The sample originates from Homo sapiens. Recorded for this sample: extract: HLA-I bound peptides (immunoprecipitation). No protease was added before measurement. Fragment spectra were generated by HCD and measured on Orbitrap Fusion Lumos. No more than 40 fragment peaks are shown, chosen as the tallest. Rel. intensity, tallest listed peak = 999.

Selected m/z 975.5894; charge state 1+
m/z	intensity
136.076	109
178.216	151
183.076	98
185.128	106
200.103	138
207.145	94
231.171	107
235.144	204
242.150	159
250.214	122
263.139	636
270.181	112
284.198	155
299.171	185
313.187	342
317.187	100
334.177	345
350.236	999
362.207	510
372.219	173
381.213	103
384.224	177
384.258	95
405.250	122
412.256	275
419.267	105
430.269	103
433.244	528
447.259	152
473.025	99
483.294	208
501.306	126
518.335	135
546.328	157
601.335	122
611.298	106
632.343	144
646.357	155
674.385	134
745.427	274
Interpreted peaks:
231.171	y2 +VL
430.269	y4 +QA
263.139	b2 +VY
362.207	b3 +V
433.244	b4 +A
546.328	b5 +I
674.385	b6 +Q
745.427	b7 +A
284.198	y3-H2O
412.256	y4-H2O
235.144	a2
405.250	a4
518.335	a5
299.171	int QAV
313.187	int AIQ
334.177	int YVA
384.224	int AIQA
447.259	int YVAI
136.076	Imm-Y
Peptide matches: {"VYVAIQAVL": 0.99}
Precursor mass error: +2.1 ppm | Matched intensity: 57% | Bond coverage: 6 of 8 | Observed mass: 974.582 Da | Residues whose order the peaks leave open: V1-Y2, V8-L9